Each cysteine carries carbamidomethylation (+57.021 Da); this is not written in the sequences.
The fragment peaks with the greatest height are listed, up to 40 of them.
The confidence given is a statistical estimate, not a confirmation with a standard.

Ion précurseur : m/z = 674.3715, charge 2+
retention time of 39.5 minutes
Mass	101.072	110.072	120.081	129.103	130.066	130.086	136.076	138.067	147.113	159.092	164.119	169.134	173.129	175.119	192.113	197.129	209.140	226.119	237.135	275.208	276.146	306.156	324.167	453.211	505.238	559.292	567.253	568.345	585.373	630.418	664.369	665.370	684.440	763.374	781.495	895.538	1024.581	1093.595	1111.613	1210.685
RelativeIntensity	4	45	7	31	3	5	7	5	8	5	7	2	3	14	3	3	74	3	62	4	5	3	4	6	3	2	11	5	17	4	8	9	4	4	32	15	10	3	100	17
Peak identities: {"y10": 1111.613, "a2": 209.140, "b2": 237.135, "imm H": 110.072, "y7": 781.495, "y11": 1210.685, "y5": 585.373, "y8": 895.538, "y1": 175.119, "b5": 567.253, "y9": 1024.581, "precursor-H2O^2": 665.370, "b4": 453.211, "y5-NH3": 568.345, "b7": 763.374, "y6": 684.440, "b3": 324.167, "y10-H2O": 1093.595, "b3-H2O": 306.156, "internal-PV": 197.129, "internal-PV-CO": 169.134}
Call: HVSENPVPLTVR (confidence 0.99)
Molecular formula: C59H98N18O18; Error: -1.6 ppm; Explained intensity: 79%; Bond coverage: 8 of 11; Precursor neutral mass: 1346.728 Da

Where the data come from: The sample was obtained from Homo sapiens. Recorded for this sample: material: bladder tissue; method: LC-MS/MS, Q Exactive HF. Peptide fragmentation: HCD.